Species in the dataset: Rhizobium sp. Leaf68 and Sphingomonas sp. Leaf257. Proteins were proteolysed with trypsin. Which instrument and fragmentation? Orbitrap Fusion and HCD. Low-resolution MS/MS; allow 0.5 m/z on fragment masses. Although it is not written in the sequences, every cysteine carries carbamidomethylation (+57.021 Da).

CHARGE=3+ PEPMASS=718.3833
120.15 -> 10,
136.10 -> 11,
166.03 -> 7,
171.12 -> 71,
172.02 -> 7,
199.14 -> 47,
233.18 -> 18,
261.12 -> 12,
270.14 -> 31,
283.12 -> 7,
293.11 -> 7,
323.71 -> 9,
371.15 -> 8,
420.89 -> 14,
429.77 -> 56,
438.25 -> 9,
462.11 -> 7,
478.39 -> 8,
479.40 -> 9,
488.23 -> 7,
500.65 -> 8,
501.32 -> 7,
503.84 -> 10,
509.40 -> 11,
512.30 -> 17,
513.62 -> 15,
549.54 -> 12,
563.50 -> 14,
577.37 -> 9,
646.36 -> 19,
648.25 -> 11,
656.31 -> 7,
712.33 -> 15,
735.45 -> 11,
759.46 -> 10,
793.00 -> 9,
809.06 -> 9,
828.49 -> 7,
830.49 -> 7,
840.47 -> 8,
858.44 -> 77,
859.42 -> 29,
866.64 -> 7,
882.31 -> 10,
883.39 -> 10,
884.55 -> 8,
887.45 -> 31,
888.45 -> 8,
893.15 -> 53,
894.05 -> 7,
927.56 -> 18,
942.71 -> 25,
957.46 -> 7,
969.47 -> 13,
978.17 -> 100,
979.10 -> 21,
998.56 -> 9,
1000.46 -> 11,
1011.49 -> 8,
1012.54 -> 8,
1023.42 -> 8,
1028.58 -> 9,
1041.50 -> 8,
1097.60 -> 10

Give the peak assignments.
438.25  y4
509.40  y5
646.36  y6
323.71  y6++
858.44  y8
429.77  y8++
957.46  y9
479.40  y9++
1028.58  y10
735.45  y14++
793.00  y15++
893.15  y17++
942.71  y18++
978.17  y19++
199.14  b2
270.14  b3
840.47  b8
420.89  b8++
478.39  b9++
563.50  b11++
171.12  a2
656.31  a7
927.56  a9
648.25  b13++ or y13-H2O++
120.15  immonium F
859.42  y8 M+1

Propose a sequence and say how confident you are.
VVAVTVDRDVAAVPDHASFGK
P(correct): 0.99

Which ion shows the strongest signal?
The signal at m/z 978.17 corresponds to y19++, namely the last 19 residues (AVTVDRDVAAVPDHASFGK), charge 2+.

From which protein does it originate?
Multidrug ABC transporter ATP-binding protein (NS319_18730, A0A147HR88, Sphingomonas sanguinis), residues 233 to 253 (other genes whose proteins hold it: 1).

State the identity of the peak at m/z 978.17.
That peak, m/z 978.17, is y19++: the last 19 residues (AVTVDRDVAAVPDHASFGK), charge 2+.